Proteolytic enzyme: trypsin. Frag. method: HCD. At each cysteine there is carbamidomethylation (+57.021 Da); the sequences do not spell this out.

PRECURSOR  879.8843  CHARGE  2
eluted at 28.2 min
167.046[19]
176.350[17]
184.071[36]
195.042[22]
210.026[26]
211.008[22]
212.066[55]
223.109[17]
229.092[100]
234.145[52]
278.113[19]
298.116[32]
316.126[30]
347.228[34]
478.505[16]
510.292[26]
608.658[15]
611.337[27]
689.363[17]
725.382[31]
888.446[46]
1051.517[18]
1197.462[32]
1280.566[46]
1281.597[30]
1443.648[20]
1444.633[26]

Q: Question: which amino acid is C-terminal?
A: That is lysine (K).

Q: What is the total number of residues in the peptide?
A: 14 residues in total.

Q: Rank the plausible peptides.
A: NNSYNDYYNTYLSK 0.99

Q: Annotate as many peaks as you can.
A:
- 212.066: b2-NH3
- 229.092: b2
- 234.145: y2
- 278.113: internal YN
- 298.116: b3-H2O
- 316.126: b3
- 347.228: y3
- 510.292: y4
- 611.337: y5
- 725.382: y6
- 888.446: y7
- 1051.517: y8
- 1280.566: y10
- 1443.648: y11

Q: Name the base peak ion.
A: The peak at m/z 229.092 is the ion b2, which here means the first 2 residues (NN), charge 1+.

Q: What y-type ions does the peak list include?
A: y2, y3, y4, y5, y6, y7, y8, y10 and y11.

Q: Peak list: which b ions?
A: b2 and b3.

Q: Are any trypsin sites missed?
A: None present.